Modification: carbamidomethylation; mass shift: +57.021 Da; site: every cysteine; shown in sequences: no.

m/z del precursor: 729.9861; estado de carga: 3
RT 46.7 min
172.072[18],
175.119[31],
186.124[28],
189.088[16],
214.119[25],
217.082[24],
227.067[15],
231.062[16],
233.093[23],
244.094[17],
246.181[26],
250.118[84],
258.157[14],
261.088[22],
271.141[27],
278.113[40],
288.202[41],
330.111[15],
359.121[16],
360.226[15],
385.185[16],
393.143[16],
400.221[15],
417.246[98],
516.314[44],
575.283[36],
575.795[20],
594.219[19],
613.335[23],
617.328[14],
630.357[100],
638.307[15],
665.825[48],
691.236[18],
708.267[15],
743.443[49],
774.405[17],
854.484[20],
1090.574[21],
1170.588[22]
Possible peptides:
- NYDSNNYSEDDQINVGNVK | 99%
Molecular formula: C90H134N26O38; Mass error: +0.6 ppm; Backbone bonds with an ion: 10 of 18; Precursor neutral mass: 2186.936 Da
Matched peaks:
172.072[18] int GN,
175.119[31] ?,
186.124[28] int NV-CO,
189.088[16] int SE-CO,
214.119[25] int NV,
217.082[24] int SE,
227.067[15] ?,
231.062[16] int DD,
233.093[23] ?,
244.094[17] int DQ,
246.181[26] y(2),
250.118[84] a(2),
258.157[14] ?,
261.088[22] b(2)-NH3,
271.141[27] int NVG,
278.113[40] b(2),
288.202[41] ?,
330.111[15] ?,
359.121[16] int DDQ,
360.226[15] y(3),
385.185[16] int NVGN,
393.143[16] b(3),
400.221[15] y(4)-NH3,
417.246[98] y(4),
516.314[44] y(5),
575.283[36] ?,
575.795[20] ?,
594.219[19] b(5),
613.335[23] y(6)-NH3,
617.328[14] ?,
630.357[100] y(6),
638.307[15] ?,
665.825[48] ?,
691.236[18] b(6)-NH3,
708.267[15] b(6),
743.443[49] y(7),
774.405[17] ?,
854.484[20] y(8)-NH3,
1090.574[21] ?,
1170.588[22] ?

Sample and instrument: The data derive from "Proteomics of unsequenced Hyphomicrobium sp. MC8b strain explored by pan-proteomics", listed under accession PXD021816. Sample: Hyphomicrobium sp. MC8b. Experimental condition: strain: MC8b; material: cells; medium: mineral minimal medium; time: exponential phase; genome: PRJEB40967. Proteins were subjected to digestion with trypsin. Data acquired on Q Exactive HF.